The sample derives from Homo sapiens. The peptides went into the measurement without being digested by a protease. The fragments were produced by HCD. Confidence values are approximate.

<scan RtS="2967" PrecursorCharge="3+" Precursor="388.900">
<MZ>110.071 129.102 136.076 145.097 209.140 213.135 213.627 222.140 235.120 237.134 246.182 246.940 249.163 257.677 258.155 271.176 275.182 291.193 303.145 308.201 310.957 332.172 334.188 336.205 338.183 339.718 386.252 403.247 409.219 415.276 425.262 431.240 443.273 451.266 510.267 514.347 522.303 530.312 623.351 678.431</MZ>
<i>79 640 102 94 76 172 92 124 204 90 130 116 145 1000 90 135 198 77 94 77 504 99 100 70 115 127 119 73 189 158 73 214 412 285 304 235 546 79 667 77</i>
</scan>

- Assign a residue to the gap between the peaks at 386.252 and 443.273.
  The difference is 57.021, which corresponds to glycine (G), residue mass 57.021.

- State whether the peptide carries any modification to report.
  No, nothing to report.

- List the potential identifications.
  RTKGVTAYRL [very high]

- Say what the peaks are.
  136.076: imm(Y); 213.135: b4-H2O 2+; 213.627: b4-NH3 2+; 222.140: b4 2+; 258.155: b2; 271.176: y2-NH3; 386.252: b3; 415.276: a4; 425.262: b4-H2O; 443.273: b4; 451.266: y3; 522.303: y4; 623.351: y5

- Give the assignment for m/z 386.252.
  m/z 386.252 is identified as b3, representing the first 3 residues (RTK), charge 1+.

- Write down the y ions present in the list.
  y3, y4 and y5.